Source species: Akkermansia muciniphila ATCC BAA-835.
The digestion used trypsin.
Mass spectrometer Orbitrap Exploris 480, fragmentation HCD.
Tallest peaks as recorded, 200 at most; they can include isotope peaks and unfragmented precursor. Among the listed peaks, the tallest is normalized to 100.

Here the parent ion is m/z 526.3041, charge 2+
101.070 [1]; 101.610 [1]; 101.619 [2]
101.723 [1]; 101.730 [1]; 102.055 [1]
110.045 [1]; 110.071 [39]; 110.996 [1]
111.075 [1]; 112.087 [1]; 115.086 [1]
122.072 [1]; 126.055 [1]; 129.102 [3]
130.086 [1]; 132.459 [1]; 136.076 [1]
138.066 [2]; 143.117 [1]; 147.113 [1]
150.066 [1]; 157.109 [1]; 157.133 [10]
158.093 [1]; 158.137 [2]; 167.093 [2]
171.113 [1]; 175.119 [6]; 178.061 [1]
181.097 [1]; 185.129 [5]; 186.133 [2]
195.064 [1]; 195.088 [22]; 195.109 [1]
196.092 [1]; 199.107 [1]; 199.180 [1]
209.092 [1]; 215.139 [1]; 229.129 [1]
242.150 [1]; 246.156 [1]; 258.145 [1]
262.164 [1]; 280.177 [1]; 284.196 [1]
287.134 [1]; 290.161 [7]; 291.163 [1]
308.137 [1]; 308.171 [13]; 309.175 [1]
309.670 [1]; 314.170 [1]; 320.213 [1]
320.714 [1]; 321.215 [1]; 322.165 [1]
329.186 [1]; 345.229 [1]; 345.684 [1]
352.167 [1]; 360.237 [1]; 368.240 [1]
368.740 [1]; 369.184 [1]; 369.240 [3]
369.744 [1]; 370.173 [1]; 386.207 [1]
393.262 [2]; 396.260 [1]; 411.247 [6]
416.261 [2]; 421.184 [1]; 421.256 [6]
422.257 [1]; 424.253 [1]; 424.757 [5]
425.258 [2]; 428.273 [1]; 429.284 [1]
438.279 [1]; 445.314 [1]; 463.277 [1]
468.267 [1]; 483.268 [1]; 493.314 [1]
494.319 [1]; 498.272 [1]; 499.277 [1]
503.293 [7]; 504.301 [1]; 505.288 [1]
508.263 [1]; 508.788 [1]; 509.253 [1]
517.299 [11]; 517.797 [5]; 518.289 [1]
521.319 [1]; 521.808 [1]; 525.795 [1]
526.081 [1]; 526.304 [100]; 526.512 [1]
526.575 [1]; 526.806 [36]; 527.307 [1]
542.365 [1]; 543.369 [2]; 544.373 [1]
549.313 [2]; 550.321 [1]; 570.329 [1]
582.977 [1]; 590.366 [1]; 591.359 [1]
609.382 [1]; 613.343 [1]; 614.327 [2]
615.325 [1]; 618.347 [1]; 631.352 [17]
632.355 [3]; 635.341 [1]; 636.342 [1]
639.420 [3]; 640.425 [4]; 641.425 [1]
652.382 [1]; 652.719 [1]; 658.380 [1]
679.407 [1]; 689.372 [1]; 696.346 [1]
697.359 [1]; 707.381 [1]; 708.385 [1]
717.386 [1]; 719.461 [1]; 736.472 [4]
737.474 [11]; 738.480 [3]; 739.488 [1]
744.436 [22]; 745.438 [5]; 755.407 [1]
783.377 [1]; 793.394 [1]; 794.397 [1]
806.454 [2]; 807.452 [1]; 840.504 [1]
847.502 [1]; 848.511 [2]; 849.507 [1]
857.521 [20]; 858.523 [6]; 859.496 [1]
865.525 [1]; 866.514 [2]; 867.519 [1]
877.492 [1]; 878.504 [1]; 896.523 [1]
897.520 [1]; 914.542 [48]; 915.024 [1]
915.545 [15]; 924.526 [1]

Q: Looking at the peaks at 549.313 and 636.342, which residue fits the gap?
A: With a residue mass of 87.032, serine (S) matches the gap of 87.029.

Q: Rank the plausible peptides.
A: HGLIQSAVAR (secure)

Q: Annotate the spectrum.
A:
175.119 → y1
246.156 → y2
416.261 → y4
503.293 → y5
631.352 → y6
744.436 → y7
857.521 → y8
914.542 → y9
195.088 → b2
308.171 → b3
421.256 → b4
549.313 → b5
636.342 → b6
707.381 → b7
806.454 → b8
877.492 → b9
157.109 → y1-18
158.093 → y1-17
229.129 → y2-17
613.343 → y6-18
614.327 → y6-17
896.523 → y9-18
897.520 → y9-17
290.161 → b3-18
309.670 → b6-18^2
689.372 → b7-18
345.684 → b7-17^2
167.093 → a2
280.177 → a3
393.262 → a4
521.319 → a5
517.299 → precursor-18^2
526.304 → precursor^2
143.117 → internal-GL-28
171.113 → internal-GL
242.150 → internal-IQ
258.145 → internal-SAV
284.196 → internal-GLI
287.134 → internal-QSA
101.070 → immonium Q
110.071 → immonium H
112.087 → immonium R-17
111.075 → immonium H+i
196.092 → b2+i
291.163 → b3-18+i
309.175 → b3+i
422.257 → b4+i
504.301 → y5+i
517.797 → precursor-18^2+i
526.806 → precursor^2+i
527.307 → precursor^2+2i
550.321 → b5+i
615.325 → y6-17+i
632.355 → y6+i
708.385 → b7+i
745.438 → y7+i
807.452 → b8+i
858.523 → y8+i
915.545 → y9+i
Apparently also in the isolation window: AIEPPPGIKK (2+, m/z 525.32): y1 147.113, b2 185.129, b3 314.170, y4 445.314, y5 542.365, y6 639.420, y7 736.472